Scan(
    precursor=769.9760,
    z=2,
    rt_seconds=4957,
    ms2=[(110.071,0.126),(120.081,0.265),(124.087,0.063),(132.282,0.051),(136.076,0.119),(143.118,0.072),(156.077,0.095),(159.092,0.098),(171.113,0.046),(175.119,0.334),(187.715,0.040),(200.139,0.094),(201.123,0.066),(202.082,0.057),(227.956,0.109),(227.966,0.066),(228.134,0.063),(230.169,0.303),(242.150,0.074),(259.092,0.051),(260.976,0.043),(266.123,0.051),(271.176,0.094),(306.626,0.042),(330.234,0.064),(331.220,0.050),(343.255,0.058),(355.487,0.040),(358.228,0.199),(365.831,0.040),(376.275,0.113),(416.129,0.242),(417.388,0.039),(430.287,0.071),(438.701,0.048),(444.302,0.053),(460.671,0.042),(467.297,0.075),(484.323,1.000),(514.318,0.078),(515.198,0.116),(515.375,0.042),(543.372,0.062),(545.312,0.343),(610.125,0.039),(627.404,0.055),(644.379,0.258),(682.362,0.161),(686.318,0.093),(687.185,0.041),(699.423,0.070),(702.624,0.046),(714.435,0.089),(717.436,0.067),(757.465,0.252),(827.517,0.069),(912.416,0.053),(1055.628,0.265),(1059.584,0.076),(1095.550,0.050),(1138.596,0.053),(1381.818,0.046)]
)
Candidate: [TMT6plex]-QVGLSLIDPVLR
P(correct): 0.99
Modified residues: a TMT 6/10/11-plex tag on the N-terminus
Elemental formula: C67[13C]4H124N17[15N]O19
Theoretical neutral mass: 1537.9395 Da
Explained intensity: 38%
From protein: Moesin/ezrin/radixin homolog 1 (Cdep, A8JQT5)
Residues: 134-145
Taxon: Drosophila melanogaster
Measured neutral mass: 1537.937 Da
Order taken from the database: V2-G3, I7-D8, P9-L11
Peak labels:
m/z 175.119: y1
m/z 484.323: y4
m/z 358.228: b1
m/z 514.318: b3
m/z 627.404: b4
m/z 714.435: b5
m/z 827.517: b6
m/z 1055.628: b8
m/z 271.176: y2-NH3
m/z 467.297: y4-NH3
m/z 330.234: a1
m/z 230.169: cleaved tag

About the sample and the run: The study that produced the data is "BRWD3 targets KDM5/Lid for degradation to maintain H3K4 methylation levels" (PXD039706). Species of origin: Drosophila melanogaster. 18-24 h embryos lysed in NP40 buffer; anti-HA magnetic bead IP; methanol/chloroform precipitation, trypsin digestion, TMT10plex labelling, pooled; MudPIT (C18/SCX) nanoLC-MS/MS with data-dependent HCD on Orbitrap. The sample: material: embryos; time: 18-24 h after egg laying; extract: anti-HA immunoprecipitation; mixed conditions: BRWD3-HA IP and Oregon-R control IP, 3 replicates each. enzyme=trypsin. Instrument = Orbitrap Fusion; fragmentation = HCD.